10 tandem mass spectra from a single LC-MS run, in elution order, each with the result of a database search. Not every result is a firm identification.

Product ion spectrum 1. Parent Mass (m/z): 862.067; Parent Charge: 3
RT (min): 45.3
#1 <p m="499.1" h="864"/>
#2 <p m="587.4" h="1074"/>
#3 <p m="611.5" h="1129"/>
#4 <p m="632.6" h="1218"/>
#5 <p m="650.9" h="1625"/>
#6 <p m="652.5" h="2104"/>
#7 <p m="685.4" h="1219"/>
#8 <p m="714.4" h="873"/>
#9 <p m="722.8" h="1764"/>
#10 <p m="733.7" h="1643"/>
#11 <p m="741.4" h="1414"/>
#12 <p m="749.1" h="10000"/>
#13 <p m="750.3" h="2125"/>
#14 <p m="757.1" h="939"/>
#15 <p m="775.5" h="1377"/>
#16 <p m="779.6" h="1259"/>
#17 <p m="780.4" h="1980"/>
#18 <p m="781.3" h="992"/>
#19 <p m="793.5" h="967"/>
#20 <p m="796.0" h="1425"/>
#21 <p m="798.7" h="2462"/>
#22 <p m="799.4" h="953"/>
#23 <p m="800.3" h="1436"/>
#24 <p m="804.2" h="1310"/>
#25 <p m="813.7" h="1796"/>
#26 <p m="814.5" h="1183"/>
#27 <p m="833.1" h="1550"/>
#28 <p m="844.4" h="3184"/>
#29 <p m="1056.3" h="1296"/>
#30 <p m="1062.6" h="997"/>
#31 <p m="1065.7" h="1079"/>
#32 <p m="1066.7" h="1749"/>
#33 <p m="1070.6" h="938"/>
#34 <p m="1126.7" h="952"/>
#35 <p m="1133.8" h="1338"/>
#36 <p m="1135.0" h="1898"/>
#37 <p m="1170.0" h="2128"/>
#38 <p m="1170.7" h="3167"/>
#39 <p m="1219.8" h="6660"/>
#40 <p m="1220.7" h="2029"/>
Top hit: SSPPELPDVM[+15.9949]KPQDSGGSANEQAVQ, probability 40%
Peak labels:
- b_6, 611.5
- y_7-H2O, 741.4
- b_21++, 1070.6
- b_22++, 1135.0
- b_23++, 1170.0
- b_24++, 1219.8

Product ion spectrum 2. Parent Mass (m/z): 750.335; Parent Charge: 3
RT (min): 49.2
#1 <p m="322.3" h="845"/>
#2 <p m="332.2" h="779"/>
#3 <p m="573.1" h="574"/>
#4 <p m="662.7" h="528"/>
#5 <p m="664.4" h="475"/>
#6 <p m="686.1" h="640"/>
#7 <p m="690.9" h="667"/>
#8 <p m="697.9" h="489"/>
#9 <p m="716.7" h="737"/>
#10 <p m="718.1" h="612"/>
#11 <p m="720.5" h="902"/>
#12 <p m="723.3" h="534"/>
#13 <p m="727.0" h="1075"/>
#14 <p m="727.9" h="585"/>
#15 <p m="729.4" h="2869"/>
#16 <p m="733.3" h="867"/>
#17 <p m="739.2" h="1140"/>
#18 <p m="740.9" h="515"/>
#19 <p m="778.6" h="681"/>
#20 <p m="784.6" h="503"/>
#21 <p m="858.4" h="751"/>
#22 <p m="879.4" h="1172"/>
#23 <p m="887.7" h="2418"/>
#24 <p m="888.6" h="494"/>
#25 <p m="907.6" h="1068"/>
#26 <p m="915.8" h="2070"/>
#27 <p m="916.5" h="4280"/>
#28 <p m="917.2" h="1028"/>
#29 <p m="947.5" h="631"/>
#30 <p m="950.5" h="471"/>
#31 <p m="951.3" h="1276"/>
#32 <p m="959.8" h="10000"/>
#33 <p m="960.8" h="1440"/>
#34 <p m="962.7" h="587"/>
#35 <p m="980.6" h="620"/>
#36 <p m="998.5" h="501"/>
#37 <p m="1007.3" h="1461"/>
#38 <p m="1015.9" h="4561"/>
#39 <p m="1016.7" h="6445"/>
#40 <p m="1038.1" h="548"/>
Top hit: AM[+15.9949]LSGPGQFAENETNEVNFR and a sodium ion in place of a proton (+21.982 Da), position not fixed by the fragments, probability 40%
Peak labels:
- y_2, 322.3
- b_3, 332.2
- y_5, 664.4
- b_13++, 686.1
- y_6, 778.6
- b_15-H2O++, 784.6
- y_7, 879.4
- y_15++, 887.7
- y_16++, 915.8
- y_17++, 959.8
- y_18-H2O++, 1007.3
- y_18++, 1015.9
- b_19++, 1038.1

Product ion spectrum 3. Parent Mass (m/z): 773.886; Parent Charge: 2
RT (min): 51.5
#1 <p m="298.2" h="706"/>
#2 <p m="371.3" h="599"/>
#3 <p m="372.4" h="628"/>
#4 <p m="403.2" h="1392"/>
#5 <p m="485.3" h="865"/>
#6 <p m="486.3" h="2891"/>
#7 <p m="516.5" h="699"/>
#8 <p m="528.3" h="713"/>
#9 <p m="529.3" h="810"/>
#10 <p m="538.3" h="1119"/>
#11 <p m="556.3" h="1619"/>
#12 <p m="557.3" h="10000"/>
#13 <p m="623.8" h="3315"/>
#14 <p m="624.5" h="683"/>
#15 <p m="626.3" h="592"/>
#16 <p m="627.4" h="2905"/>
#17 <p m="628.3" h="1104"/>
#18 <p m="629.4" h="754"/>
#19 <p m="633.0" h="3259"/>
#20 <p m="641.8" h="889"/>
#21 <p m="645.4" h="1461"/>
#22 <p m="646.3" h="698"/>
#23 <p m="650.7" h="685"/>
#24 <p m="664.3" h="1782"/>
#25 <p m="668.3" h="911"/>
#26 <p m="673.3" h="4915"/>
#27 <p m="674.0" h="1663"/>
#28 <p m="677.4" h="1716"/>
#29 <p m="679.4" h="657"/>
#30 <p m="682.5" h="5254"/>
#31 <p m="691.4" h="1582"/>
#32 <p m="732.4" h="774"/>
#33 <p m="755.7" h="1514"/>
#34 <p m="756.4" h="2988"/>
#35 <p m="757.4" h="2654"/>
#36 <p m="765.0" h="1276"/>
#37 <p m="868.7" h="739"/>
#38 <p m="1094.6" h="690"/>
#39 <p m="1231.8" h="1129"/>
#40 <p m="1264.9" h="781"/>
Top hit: TTIFTDAKESSTVF, probability 85%
Peak labels:
- b_3-H2O, 298.2
- b_12-H2O++, 633.0
- b_12++, 641.8
- y_12++, 673.3
- b_6, 679.4
- b_13-H2O++, 682.5
- b_13++, 691.4
- b_7-H2O, 732.4
- p-H2O++, 765.0
- y_8, 868.7
- b_10, 1094.6
- y_11, 1231.8

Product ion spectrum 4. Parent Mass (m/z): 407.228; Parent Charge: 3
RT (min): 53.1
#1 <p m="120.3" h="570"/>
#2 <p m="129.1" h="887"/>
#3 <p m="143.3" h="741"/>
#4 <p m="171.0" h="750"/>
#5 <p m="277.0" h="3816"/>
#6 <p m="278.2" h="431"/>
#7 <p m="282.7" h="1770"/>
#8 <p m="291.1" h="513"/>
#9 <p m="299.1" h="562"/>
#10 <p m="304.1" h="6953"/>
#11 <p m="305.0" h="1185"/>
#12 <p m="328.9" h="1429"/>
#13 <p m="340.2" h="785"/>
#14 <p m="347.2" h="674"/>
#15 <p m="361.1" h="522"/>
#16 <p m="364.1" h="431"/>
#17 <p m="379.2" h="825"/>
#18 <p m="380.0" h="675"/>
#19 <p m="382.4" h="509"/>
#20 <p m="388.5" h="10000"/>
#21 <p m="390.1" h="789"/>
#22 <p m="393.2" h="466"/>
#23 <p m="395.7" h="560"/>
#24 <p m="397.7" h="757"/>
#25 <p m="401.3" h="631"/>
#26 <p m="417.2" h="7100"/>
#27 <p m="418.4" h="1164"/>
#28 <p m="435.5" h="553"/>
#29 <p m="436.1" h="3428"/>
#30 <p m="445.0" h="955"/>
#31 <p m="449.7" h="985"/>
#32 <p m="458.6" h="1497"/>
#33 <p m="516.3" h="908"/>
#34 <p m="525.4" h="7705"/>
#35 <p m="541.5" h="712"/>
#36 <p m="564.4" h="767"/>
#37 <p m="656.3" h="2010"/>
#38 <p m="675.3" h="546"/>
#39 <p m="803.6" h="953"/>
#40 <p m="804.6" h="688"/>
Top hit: GLKIEDFLER, probability 99%
Peak labels:
- b_2, 171.0
- y_4++, 282.7
- b_3, 299.1
- y_2, 304.1
- b_6++, 328.9
- y_5++, 340.2
- y_9+++, 388.5
- y_6-H2O++, 395.7
- p-H2O+++, 401.3
- y_3, 417.2
- b_8-H2O++, 449.7
- b_8++, 458.6
- y_8-H2O++, 516.3
- y_8++, 525.4
- b_5, 541.5
- y_4, 564.4
- b_6, 656.3
- b_7, 803.6

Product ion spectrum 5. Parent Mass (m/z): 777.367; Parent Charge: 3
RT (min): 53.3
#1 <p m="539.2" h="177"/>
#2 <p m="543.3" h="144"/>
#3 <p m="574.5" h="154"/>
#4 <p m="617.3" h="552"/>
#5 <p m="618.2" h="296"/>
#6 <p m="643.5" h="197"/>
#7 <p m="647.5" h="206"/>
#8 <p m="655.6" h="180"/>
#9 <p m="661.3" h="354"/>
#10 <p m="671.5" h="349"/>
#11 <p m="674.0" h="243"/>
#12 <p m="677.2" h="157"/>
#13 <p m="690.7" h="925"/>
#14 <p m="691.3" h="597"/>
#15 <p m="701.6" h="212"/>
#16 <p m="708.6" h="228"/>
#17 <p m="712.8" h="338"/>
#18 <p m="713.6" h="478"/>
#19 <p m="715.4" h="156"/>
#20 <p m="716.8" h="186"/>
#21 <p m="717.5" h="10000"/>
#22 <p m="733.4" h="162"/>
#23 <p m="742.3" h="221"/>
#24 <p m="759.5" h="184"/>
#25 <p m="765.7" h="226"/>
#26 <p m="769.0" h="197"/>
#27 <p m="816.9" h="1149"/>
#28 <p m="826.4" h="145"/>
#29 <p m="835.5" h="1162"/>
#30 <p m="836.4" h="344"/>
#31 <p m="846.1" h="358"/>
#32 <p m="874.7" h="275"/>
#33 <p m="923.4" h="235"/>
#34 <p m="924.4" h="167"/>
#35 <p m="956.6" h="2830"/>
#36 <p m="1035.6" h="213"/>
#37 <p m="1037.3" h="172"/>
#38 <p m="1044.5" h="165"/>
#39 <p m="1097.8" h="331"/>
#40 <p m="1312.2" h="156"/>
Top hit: IEPFSSPPELPDVM[+15.9949]KPQDSGGS, probability 85%
Peak labels:
- y_12++, 617.3
- y_7, 647.5
- b_6, 661.3
- y_13++, 674.0
- y_16++, 835.5
- a_9, 956.6
- y_20-H2O++, 1035.6
- b_10, 1097.8

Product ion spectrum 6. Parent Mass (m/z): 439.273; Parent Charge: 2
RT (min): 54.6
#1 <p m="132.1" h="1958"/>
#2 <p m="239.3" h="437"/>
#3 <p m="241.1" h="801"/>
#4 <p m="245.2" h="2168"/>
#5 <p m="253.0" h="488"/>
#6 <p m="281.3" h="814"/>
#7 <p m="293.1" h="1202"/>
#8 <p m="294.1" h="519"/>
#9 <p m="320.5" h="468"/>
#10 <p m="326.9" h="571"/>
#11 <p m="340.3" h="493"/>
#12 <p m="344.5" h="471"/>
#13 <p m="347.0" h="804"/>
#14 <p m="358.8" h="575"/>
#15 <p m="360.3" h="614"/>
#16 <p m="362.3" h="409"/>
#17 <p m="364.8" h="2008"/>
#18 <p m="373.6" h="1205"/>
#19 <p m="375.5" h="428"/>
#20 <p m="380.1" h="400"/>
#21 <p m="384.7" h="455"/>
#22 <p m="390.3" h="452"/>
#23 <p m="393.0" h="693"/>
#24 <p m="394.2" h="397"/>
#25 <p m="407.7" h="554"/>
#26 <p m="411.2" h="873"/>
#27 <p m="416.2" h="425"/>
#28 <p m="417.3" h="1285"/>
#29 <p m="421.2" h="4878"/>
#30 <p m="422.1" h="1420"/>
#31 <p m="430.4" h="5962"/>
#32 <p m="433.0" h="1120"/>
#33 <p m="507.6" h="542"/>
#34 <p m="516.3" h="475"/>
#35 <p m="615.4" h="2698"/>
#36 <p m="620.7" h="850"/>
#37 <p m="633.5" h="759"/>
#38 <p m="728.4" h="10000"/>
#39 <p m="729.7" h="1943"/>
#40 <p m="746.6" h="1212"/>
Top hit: EKIYVLL, probability 99%
Peak labels:
- y_1, 132.1
- b_2-NH3, 241.1
- y_2, 245.2
- y_3, 344.5
- p-H2O++, 430.4
- b_4-H2O, 516.3
- b_5-H2O, 615.4
- y_5, 620.7
- b_5, 633.5
- b_6-H2O, 728.4
- b_6, 746.6

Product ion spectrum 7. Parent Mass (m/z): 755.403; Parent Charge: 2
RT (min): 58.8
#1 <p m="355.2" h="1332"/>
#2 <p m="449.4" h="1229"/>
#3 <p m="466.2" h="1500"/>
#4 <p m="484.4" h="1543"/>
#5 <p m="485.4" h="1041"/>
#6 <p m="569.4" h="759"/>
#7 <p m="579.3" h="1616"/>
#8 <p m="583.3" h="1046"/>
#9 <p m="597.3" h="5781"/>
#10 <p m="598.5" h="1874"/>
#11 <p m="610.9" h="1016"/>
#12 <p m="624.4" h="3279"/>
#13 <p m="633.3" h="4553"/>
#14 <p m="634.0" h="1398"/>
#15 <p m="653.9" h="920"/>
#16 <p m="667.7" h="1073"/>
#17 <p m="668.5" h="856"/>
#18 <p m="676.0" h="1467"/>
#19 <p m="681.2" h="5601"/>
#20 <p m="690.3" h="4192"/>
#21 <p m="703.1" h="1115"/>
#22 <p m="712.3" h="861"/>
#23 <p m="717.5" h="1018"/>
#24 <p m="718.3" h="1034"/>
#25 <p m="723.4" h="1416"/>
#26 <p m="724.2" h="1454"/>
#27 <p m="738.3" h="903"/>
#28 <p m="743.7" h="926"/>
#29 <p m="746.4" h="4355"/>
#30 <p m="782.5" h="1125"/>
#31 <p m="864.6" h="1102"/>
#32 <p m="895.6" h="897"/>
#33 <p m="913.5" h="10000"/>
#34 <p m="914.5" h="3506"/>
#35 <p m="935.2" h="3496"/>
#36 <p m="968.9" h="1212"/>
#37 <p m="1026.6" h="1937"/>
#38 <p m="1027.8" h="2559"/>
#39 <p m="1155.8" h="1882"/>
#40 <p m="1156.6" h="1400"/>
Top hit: SPGLELPVM[+15.9949]SHTIL, probability 99%
Peak labels:
- b_4, 355.2
- b_5-H2O, 466.2
- b_5, 484.4
- a_6, 569.4
- b_6-H2O, 579.3
- b_6, 597.3
- b_6 iso1, 598.5
- b_12++, 633.3
- b_13++, 690.3
- y_13++, 712.3
- y_6, 717.5
- p-H2O++, 746.4
- y_8, 913.5
- y_8 iso1, 914.5
- y_9, 1026.6
- b_10, 1027.8
- y_10, 1155.8

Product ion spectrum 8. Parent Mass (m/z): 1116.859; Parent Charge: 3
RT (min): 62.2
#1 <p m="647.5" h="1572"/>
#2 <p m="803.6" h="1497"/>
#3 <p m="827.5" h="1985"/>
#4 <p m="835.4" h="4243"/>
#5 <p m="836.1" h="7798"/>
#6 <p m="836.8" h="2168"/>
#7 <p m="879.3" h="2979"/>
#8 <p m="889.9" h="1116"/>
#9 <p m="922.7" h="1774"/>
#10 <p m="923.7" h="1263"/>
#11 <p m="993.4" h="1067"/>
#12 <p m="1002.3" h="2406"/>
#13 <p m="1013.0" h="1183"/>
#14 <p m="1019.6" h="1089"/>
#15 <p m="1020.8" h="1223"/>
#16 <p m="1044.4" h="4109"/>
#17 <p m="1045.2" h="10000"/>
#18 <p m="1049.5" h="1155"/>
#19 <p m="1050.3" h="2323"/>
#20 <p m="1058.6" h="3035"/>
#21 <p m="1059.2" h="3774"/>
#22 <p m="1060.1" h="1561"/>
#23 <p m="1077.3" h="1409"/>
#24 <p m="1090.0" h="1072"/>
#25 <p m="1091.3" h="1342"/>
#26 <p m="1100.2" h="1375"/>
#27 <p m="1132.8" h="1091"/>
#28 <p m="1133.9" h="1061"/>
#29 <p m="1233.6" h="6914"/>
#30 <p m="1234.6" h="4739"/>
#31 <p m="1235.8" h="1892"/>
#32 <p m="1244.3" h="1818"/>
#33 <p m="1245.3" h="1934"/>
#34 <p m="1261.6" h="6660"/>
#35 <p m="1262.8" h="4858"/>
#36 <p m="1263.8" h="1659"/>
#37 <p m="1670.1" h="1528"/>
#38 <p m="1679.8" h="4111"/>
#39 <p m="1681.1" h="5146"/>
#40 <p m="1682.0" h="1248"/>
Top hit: ADDTFEALRIEPFSSPPELPDVM[+15.9949]KPQDSGGS, probability 85%
Peak labels:
- y_7, 647.5
- y_16++, 835.4
- y_17++, 879.3
- y_18++ or y_9, 922.7
- b_18-H2O++, 993.4
- b_18++, 1002.3
- b_9, 1019.6
- b_19++, 1058.6
- y_21-H2O++, 1100.2
- b_10, 1132.8
- y_12, 1233.6
- y_12 iso1, 1234.6
- b_11, 1261.6
- b_11 iso1, 1262.8
- y_16, 1670.1
- b_15, 1679.8

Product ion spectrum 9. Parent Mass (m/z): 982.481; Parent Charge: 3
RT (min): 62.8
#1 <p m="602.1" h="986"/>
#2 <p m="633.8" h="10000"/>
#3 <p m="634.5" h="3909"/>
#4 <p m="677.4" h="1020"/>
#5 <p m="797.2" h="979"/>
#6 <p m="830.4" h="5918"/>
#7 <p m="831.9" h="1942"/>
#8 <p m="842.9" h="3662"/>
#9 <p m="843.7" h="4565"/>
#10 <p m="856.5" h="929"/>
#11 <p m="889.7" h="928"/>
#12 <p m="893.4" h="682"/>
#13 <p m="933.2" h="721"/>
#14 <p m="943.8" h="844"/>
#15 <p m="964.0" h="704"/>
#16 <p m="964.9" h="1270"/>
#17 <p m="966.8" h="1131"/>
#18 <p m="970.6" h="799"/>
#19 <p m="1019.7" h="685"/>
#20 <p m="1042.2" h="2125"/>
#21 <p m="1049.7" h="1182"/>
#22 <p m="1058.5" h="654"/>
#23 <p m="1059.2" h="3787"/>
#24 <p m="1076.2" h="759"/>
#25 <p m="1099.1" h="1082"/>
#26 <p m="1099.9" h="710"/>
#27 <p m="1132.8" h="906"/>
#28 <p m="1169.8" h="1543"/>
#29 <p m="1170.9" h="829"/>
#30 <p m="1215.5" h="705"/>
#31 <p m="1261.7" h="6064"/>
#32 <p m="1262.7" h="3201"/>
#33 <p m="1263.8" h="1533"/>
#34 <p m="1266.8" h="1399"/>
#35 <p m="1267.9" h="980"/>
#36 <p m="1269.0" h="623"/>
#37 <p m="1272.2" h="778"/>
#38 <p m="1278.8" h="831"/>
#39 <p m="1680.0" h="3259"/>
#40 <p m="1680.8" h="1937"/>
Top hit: ADDTFEALRIEPFSSPPELPDVM[+15.9949]KPQ, probability 85%
Peak labels:
- y_11++, 633.8
- y_12++, 677.4
- b_14++, 797.2
- y_7, 830.4
- y_15++, 842.9
- y_8, 943.8
- y_17++, 964.0
- b_9, 1019.7
- y_18++, 1042.2
- b_19-H2O++, 1049.7
- b_19++, 1058.5
- b_10, 1132.8
- y_10, 1169.8
- y_10 iso1, 1170.9
- b_11, 1261.7
- b_11 iso1, 1262.7
- y_11, 1266.8
- y_11 iso1, 1267.9
- y_22++, 1272.2
- b_23-H2O++, 1278.8
- b_15, 1680.0
- b_15 iso1, 1680.8

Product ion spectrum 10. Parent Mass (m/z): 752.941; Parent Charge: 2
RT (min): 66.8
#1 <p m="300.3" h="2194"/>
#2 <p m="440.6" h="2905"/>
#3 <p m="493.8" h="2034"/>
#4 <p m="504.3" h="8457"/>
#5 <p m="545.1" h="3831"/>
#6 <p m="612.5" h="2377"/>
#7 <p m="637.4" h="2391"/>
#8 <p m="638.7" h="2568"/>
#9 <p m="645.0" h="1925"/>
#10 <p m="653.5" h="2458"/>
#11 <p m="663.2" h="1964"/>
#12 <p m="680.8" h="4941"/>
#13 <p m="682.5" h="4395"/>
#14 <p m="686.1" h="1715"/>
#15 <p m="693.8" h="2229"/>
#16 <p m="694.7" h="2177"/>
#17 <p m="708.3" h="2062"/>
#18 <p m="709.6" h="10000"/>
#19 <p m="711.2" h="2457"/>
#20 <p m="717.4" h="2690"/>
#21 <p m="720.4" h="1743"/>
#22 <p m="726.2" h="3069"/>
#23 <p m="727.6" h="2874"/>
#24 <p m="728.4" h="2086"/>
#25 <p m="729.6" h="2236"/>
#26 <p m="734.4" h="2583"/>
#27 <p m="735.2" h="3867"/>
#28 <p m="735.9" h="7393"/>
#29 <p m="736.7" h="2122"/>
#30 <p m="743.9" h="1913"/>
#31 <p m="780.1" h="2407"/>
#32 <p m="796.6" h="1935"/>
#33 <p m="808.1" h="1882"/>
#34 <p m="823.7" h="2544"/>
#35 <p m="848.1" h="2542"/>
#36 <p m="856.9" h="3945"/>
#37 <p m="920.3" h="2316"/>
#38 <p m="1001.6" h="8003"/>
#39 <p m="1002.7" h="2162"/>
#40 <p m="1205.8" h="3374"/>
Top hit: ELLVNLNPIAQPLA, probability 35%
Peak labels:
- y_3, 300.3
- y_6, 612.5
- b_6, 682.5
- y_7, 709.6
- p-H2O++, 743.9
- b_7, 796.6
- y_8, 823.7
- b_11, 1205.8

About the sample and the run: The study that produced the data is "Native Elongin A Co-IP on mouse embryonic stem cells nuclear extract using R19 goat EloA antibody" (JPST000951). The sample under study is from Mus musculus. Proteins were proteolysed with trypsin. The instrument was LTQ Orbitrap Velos, and the fragmentation method was CID. Low-resolution MS/MS; allow 0.5 m/z on fragment masses.